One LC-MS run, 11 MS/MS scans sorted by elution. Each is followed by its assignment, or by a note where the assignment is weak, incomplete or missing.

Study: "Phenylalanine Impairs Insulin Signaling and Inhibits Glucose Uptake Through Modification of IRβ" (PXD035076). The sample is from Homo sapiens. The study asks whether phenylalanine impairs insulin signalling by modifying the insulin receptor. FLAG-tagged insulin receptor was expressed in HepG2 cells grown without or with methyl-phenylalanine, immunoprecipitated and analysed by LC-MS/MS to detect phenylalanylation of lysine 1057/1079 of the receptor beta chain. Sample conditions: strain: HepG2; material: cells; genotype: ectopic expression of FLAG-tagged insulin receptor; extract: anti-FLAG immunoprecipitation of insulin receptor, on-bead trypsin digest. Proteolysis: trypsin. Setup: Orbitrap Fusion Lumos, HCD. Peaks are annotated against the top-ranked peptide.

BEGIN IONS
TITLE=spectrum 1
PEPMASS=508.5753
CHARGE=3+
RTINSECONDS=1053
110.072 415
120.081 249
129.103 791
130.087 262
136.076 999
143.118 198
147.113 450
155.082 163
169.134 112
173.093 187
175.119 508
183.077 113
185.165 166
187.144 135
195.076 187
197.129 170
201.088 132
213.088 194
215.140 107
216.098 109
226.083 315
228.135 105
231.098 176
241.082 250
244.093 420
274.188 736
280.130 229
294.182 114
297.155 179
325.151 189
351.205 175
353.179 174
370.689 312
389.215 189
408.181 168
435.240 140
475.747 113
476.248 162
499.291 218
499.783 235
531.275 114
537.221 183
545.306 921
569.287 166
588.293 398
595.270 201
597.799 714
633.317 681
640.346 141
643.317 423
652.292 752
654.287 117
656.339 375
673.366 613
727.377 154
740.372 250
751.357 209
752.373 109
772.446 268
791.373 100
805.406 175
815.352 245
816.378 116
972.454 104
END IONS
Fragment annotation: y1 +K (147.113); y2 +F (294.182); y3 +G (351.205); y11^2+ (569.287); y12^2+ +G (597.799); y13^2+ +A (633.317); y1-H2O (129.103); y1-NH3 (130.087); b2-H2O (241.082); a2 (231.098); F immonium (120.081)
Ranking:
1) EEAGGRD[Carbamidomethyl]GGSSLGFK - 0.35

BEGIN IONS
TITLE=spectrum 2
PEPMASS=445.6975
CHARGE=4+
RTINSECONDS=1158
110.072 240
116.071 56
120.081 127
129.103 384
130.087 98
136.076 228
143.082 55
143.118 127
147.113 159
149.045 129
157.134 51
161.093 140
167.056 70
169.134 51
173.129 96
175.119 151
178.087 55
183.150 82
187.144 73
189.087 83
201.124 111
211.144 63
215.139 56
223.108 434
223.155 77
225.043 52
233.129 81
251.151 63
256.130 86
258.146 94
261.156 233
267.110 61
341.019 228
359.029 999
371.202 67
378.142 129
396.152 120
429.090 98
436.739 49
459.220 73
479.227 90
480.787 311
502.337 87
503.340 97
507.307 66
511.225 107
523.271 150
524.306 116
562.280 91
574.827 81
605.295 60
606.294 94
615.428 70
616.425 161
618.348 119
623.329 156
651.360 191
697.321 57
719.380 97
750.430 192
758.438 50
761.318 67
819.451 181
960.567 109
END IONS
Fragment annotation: y1 +K (147.113); y3 +GG (261.156); y7 (761.318); y9^2+ +PY (511.225); y1-H2O (129.103); y1-NH3 (130.087); y5-CH4SO (459.220); y9-CH4SO^2+ (479.227); a2 (223.108); H immonium (110.072); Y immonium (136.076)
Ranking:
1) SYEEHIPYTHM[Oxidation]N[Deamidated]GGK - 0.55

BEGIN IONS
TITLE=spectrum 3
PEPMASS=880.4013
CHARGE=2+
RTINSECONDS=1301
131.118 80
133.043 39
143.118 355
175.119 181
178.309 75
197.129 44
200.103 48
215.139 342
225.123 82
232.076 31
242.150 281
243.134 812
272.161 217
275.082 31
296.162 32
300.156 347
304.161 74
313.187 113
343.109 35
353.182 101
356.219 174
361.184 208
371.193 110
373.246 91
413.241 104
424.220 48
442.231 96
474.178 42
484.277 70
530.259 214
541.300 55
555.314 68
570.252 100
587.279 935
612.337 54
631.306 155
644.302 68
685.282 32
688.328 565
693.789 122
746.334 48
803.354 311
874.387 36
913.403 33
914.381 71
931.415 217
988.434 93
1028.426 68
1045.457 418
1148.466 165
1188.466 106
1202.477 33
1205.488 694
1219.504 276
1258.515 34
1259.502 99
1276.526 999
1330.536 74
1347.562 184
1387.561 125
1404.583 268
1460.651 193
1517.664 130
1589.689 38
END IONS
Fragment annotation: y1 +R (175.119); y2 +E (304.161); y4 +PE[Carbamidomethyl] (587.279); y5 +T (688.328); y6 +D (803.354); y7 +Q (931.415); y8 +N (1045.457); y9 +C[Carbamidomethyl] (1205.488); y10 +A (1276.526); y11 +Q (1404.583); y12 +L (1517.664); b2 +IE (243.134); b3 +L (356.219); b4 +Q (484.277); b5 +A (555.314); y4-NH3 (570.252); y7-H2O (913.403); y7-NH3 (914.381); y8-NH3 (1028.426); y9-NH3 (1188.466); y10-H2O (1258.515); y10-NH3 (1259.502); y11-NH3 (1387.561); y11-H2O^2+ (693.789); b2-H2O (225.123); a2 (215.139); internal-QA (200.103); internal-AC[Carbamidomethyl] (232.076); internal-LQ (242.150); internal-C[Carbamidomethyl]N (275.082); internal-LQA (313.187); internal-ELQ-H2O (353.182); internal-ELQ (371.193); internal-ELQA (442.231); internal-QAC[Carbamidomethyl]N (474.178); C(cam) immonium (133.043)
Ranking:
1) IELQAC[Carbamidomethyl]NQDTPE[Carbamidomethyl]ER - 0.35
2) IELQAC[Carbamidomethyl]NQDTPEE[Carbamidomethyl]R - 0.35

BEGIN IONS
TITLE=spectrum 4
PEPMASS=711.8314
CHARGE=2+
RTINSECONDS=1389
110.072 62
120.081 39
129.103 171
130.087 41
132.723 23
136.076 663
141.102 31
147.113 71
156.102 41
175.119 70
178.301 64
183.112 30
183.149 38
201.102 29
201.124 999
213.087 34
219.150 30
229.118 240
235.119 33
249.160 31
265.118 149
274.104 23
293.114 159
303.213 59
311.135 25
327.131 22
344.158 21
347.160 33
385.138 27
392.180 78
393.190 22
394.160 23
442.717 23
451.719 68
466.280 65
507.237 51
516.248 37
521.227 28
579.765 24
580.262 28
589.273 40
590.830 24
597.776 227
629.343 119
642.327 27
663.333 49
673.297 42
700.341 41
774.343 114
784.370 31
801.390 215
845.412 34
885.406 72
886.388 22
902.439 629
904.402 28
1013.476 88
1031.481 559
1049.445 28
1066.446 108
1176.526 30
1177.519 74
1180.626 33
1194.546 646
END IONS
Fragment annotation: y1 +K (147.113); y2 +R (303.213); y3 +Y (466.280); y4 +Y (629.343); y5 +D[Carbamidomethyl] (801.390); y6 +T (902.439); y6^2+ (451.719); y7 +E (1031.481); y7^2+ (516.248); y8 +Y (1194.546); y8^2+ (597.776); b2 +DI (229.118); b3 +Y (392.180); b4 +E (521.227); y1-H2O (129.103); y1-NH3 (130.087); y5-NH3 (784.370); y6-NH3 (885.406); y6-H2O^2+ (442.717); y7-H2O (1013.476); y7-H2O^2+ (507.237); y8-H2O (1176.526); y8-NH3 (1177.519); a2 (201.124); internal-YE-CO (265.118); internal-TD[Carbamidomethyl] (274.104); internal-YE (293.114); internal-YET (394.160); Y immonium (136.076)
Ranking:
1) DIYETD[Carbamidomethyl]YYRK - 0.90
Elemental formula: C64H91N15O22; Precursor error: +1.4 ppm; Backbone bonds with an ion: 8 of 9

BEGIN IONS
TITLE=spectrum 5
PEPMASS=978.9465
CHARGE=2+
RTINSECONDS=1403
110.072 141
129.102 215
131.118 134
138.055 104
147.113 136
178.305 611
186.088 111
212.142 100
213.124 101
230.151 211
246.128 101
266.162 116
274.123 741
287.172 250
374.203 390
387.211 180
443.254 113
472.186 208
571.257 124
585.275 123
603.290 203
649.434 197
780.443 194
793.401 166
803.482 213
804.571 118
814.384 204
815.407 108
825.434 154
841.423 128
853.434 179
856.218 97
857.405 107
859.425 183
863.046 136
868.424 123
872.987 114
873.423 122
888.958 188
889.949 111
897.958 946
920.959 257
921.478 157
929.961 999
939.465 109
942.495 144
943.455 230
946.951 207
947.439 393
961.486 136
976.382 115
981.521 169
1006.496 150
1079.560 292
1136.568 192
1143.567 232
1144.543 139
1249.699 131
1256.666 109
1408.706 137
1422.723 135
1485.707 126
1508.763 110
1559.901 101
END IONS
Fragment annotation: y1 +K (147.113); y4 +SGT[Phospho] (472.186); y5 +V (571.257); y8 +M[Oxidation]EE (976.382); b2 +LC[Carbamidomethyl] (274.123); b3 +L (387.211); b5 +SE (603.290); b7 +IH (853.434); b8 +K (981.521); b12 (1485.707); b14^2+ +SG (815.407); y1-H2O (129.102); y2-H3PO4 (230.151); y3-H3PO4 (287.172); y4-H3PO4 (374.203); y9-H3PO4 (1006.496); y10-H3PO4 (1143.567); y11-H3PO4 (1256.666); y14-H3PO4^2+ (793.401); y15-H3PO4^2+ (873.423); b5-H2O (585.275); b13-CH4SO (1508.763); a2 (246.128); a7 (825.434); parent-H3PO4^2+ (929.961); parent-CH4SO^2+ (946.951); internal-LSEI (443.254); H immonium (110.072)
Ranking:
1) LC[Carbamidomethyl]LSEIHKM[Oxidation]EEVSGT[Phospho]K - 0.95
Elemental formula: C78H134N21O31PS2; Precursor error: +2.6 ppm; Backbone bonds with an ion: 9 of 15

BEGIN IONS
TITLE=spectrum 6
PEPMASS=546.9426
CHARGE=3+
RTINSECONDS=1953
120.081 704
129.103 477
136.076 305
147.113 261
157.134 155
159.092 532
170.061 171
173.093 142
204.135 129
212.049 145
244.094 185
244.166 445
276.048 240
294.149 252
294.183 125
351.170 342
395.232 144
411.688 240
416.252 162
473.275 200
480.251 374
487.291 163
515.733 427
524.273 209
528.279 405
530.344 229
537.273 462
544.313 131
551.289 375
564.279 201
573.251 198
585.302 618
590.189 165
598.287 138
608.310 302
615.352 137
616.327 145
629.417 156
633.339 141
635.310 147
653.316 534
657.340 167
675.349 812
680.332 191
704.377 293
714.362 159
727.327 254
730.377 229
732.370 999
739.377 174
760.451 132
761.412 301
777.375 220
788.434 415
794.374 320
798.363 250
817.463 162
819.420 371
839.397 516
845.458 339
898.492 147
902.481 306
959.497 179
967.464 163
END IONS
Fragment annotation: y1 +K (147.113); y2 +M[Oxidation] (294.149); y4 +SV (480.251); y5 +A (551.289); y6 +E (680.332); y7 +N (794.374); b4 (585.302); b5 +F (732.370); b6 +L (845.458); b7 +N (959.497); y1-H2O (129.103); y4-CH4SO (416.252); y5-CH4SO (487.291); y7-CH4SO (730.377); b5-H2O (714.362); a5 (704.377); a6 (817.463); F immonium (120.081)
Ranking:
1) E[Carbamidomethyl]RIEFLNEASVM[Oxidation]K - 0.40
2) ERIE[Carbamidomethyl]FLNEASVM[Oxidation]K - 0.30

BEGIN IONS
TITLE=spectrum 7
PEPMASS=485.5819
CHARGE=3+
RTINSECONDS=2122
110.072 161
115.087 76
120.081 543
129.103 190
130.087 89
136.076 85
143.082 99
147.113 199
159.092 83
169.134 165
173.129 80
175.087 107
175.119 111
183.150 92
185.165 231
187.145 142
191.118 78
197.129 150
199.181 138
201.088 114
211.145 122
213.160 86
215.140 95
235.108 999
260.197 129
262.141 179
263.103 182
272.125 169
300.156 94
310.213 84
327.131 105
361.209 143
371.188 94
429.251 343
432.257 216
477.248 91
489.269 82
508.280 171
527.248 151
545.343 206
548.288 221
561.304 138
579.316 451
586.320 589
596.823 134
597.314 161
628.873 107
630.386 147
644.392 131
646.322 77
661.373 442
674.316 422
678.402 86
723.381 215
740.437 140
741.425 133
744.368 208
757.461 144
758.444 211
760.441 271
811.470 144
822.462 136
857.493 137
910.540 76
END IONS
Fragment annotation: y1 +K (147.113); y2 +L (260.197); y4 +GD[Carbamidomethyl] (489.269); y5 +P (586.320); y6 +H (723.381); y10^2+ (561.304); y11^2+ +A (596.823); b2 +DF (263.103); y1-H2O (129.103); y1-NH3 (130.087); a2 (235.108); internal-AAE (272.125); internal-AEV (300.156); internal-PGD[Carbamidomethyl] (327.131); H immonium (110.072); F immonium (120.081)
Ranking:
1) DFAAEVVHPGD[Carbamidomethyl]LK - 0.75

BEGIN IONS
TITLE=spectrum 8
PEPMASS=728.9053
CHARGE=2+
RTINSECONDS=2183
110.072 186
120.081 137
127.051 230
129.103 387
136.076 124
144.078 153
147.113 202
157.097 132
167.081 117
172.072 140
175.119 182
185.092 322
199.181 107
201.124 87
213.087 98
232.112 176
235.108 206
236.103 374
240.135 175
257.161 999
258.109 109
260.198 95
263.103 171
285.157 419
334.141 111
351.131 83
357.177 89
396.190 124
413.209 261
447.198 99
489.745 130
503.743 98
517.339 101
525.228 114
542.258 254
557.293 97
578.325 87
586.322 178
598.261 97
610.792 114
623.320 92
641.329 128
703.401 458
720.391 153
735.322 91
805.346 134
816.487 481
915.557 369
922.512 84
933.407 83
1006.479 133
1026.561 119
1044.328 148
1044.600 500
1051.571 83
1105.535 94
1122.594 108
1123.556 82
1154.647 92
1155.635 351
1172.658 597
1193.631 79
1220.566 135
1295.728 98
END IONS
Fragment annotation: y1 +K (147.113); y2 +L (260.198); y4 +EK (517.339); y6 +GE (703.401); y7 +L (816.487); y8 +V (915.557); y9 +E (1044.600); y10 +Q (1172.658); b1 +[Carbamidomethyl]-N (172.072); b2 +L (285.157); b4 +QE (542.258); b5 +V (641.329); y1-H2O (129.103); y10-H2O (1154.647); y10-NH3 (1155.635); y10-NH3^2+ (578.325); b3-NH3 (396.190); b4-NH3 (525.228); b5-H2O (623.320); a1 (144.078); a2 (257.161); parent-NH3^2+ (720.391); internal-QE (258.109); internal-QEV (357.177)
Ranking:
1) [Carbamidomethyl]-NLQEVLGEEKLK - 0.50

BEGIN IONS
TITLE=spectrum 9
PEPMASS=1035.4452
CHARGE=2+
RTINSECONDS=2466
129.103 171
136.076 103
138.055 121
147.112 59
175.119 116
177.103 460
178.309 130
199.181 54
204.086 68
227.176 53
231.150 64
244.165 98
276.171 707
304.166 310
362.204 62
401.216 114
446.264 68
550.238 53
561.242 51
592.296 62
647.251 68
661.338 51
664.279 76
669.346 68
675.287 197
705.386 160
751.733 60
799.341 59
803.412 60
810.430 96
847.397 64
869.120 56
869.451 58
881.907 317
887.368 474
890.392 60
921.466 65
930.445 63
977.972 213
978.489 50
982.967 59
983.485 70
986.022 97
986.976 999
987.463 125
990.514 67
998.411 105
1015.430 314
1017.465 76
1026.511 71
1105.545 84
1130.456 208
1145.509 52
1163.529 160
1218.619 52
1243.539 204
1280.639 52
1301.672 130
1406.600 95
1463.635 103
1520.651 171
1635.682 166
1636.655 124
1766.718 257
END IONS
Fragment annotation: y1 +R (175.119); y3 +PE (401.216); y4 +C[Carbamidomethyl] (561.242); y5 +N (675.287); y7 +PD (887.368); y8 +Q (1015.430); y9 +D (1130.456); y10 +L (1243.539); y11 +Y (1406.600); y12 +G (1463.635); y13 +G (1520.651); y14 +D (1635.682); b2 +[Carbamidomethyl]-FV (304.166); b4 +MD (550.238); b6 +GG (664.279); b15 (1766.718); y8-NH3 (998.411); a1 (177.103); a2 (276.171); Y immonium (136.076)
Ranking:
1) [Carbamidomethyl]-FVMDGGYLDQPDNC[Carbamidomethyl]PER - 0.55
2) FVM[Carbamidomethyl]DGGYLDQPDNC[Carbamidomethyl]PER - 0.05

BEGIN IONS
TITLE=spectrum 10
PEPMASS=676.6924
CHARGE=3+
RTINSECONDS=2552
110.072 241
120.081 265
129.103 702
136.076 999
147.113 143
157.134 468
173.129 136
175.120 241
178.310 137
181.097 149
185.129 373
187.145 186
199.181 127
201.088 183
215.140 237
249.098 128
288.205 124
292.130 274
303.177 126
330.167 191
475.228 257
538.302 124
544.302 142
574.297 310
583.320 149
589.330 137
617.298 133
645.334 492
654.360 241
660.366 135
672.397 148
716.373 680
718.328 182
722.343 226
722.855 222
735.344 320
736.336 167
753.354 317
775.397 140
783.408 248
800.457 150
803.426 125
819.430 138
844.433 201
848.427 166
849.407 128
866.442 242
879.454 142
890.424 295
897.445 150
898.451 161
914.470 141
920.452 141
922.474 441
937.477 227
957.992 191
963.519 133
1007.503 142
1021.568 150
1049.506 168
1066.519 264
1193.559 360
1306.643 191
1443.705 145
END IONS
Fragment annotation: y1 +R (175.120); y3 +GA (303.177); y4 +D[Carbamidomethyl] (475.228); y5 +V (574.297); y6 +A (645.334); y7 +A (716.373); y8 +Q (844.433); y9 +Y (1007.503); y11 +GE (1193.559); y12 +L (1306.643); y13 +H (1443.705); y17^2+ (922.474); y18^2+ +A (957.992); b2 +LA (185.129); b10 (1021.568); y15-H2O^2+ (819.430); a2 (157.134); internal-TL-CO (187.145); internal-TL (215.140); internal-YQ (292.130); H immonium (110.072); Y immonium (136.076)
Ranking:
1) LASTLVHLGEYQAAVD[Carbamidomethyl]GAR - 0.75

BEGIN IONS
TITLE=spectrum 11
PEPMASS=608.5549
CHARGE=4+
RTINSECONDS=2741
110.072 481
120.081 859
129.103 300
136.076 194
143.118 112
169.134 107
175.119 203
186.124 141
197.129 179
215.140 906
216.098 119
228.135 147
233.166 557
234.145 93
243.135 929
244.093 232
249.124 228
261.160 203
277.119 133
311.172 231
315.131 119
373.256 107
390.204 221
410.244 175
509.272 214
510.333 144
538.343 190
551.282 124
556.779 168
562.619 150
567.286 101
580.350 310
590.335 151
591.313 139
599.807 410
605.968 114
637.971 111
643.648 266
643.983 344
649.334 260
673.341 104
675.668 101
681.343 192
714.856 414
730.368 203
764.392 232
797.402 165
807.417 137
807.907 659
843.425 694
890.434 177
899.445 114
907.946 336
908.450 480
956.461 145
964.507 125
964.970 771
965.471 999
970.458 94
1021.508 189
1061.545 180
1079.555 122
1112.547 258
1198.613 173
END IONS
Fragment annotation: y1 +R (175.119); y3 +VV (373.256); y7 (908.450); y9 +GF (1112.547); y9^2+ (556.779); y10^2+ +K[Carbamidomethyl] (649.334); y11^2+ +M (714.856); y12^2+ +V (764.392); y13^2+ +S (807.907); y14^2+ +A (843.425); y14^3+ (562.619); y15^2+ +E (907.946); y16^2+ +N (964.970); y16^3+ (643.648); y17^2+ +L (1021.508); y17^3+ (681.343); y18^3+ +F (730.368); b2 +IE (243.135); b3 +F (390.204); y16-NH3^2+ (956.461); a2 (215.140); internal-NE-CO (216.098); internal-LN (228.135); internal-FL-CO (233.166); internal-NE (244.093); internal-FT (249.124); internal-FL (261.160); internal-EF (277.119); internal-NEA (315.131); H immonium (110.072); F immonium (120.081); y16^3+ 13C (643.983); y16^2+ 13C (965.471)
Ranking:
1) IEFLNEASVMK[Carbamidomethyl]GFTC[Carbamidomethyl]HHVVR - 0.70